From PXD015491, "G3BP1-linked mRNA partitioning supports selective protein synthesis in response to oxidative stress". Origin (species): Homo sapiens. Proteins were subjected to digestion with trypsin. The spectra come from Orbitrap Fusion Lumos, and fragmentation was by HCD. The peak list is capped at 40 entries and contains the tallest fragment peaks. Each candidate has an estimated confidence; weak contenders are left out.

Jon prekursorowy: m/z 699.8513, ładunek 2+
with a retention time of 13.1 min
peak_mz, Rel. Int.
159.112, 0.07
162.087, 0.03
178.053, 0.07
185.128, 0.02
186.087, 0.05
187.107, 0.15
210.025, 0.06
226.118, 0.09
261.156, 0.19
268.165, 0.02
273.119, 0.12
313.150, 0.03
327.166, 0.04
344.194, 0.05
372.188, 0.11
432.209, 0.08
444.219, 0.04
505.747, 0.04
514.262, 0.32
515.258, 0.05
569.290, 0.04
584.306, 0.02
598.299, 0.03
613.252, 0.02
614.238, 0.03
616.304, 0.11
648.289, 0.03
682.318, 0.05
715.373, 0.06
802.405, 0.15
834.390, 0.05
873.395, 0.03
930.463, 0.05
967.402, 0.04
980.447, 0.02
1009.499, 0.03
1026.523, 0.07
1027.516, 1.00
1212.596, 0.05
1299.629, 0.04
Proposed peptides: {"VSGQPQSVTASSDK[Label:13C(6)15N(2)]": "very strong, 99%"}
Molecular formula: C50[13C]6H95N15[15N]2O24; Calculated monoisotopic mass: 1397.6878 Da; Precursor mass error: +0.2 ppm; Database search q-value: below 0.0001; Protein: ADP-ribosylation factor GTPase-activating protein 1 (ARFGAP1, Q8N6T3); Protein positions: 149-162; Taxon: Homo sapiens; Precursor neutral mass: 1397.688 Da
Ion assignments:
- a2, 159.112
- int. GQ, 186.087
- b2, 187.107
- b3-H2O, 226.118
- int. SGQ, 273.119
- int. PQS, 313.150
- a4, 344.194
- b4, 372.188
- y4, 444.219
- y10-NH3++, 505.747
- y10++, 514.262
- y5, 515.258
- y11-H2O++, 569.290
- int. PQSVTA, 584.306
- y6-H2O, 598.299
- y6, 616.304
- y7, 715.373
- y8, 802.405
- y9, 930.463
- y10-H2O, 1009.499
- y10, 1027.516
- y12, 1212.596
- y13, 1299.629